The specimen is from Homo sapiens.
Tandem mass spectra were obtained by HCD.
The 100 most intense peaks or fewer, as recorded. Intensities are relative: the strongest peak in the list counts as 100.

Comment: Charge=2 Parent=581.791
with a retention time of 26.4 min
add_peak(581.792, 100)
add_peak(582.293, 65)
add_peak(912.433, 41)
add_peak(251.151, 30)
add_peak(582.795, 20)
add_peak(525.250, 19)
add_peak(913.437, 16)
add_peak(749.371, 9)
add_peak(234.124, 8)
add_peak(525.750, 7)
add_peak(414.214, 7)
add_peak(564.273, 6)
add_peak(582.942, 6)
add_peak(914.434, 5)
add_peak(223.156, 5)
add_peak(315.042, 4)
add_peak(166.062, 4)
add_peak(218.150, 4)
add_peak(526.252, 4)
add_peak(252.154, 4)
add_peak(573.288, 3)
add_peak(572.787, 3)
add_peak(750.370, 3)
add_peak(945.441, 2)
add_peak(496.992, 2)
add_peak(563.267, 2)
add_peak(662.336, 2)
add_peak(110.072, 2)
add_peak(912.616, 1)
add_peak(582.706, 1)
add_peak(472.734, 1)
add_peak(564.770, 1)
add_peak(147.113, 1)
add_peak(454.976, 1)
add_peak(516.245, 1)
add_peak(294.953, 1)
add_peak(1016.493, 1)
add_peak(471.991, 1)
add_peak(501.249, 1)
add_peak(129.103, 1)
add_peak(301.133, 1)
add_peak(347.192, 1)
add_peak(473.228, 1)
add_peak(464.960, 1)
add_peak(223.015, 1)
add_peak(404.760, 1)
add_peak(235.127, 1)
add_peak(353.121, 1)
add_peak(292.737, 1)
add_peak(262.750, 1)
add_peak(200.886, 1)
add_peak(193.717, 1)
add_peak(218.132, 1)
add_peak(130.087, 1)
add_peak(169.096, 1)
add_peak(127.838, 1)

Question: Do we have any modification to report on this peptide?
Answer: The answer is no.

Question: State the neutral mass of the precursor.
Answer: The calculation (m/z − 1.00728) × 2 returns 1161.567 Da.

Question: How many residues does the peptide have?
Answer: 10 residues.

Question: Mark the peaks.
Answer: 147.113 = y1 +K; 218.150 = y2 +A; 347.192 = y3 +E; 563.267 = y5 +SE; 662.336 = y6 +V; 749.371 = y7 +S; 912.433 = y8 +Y; 525.250 = y9^2+ +H; 251.151 = b2 +LH; 414.214 = b3 +Y; 501.249 = b4 +S; 945.441 = b8; 129.103 = y1-18; 130.087 = y1-17; 516.245 = y9-18^2+; 223.156 = a2; 572.787 = parent-18^2+; 581.792 = parent^2+; 110.072 = imm. H; 252.154 = b2 isotope; 525.750 = y9^2+ isotope; 526.252 = y9^2+ 2nd isotope; 573.288 = parent-18^2+ isotope; 582.293 = parent^2+ isotope; 582.795 = parent^2+ 2nd isotope; 750.370 = y7 isotope; 913.437 = y8 isotope; 914.434 = y8 2nd isotope

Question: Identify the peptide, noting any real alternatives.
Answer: LHYSVSEEAK
ID confidence: 0.99

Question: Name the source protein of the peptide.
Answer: Protocadherin alpha-11 (PCDHA11, Q9Y5I1), residues 31 to 40; the same sequence is also encoded elsewhere (other genes: 2).

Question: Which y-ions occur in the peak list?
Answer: y1, y2, y3, y5, y6, y7, y8 and y9.

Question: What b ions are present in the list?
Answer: b2, b3, b4 and b8.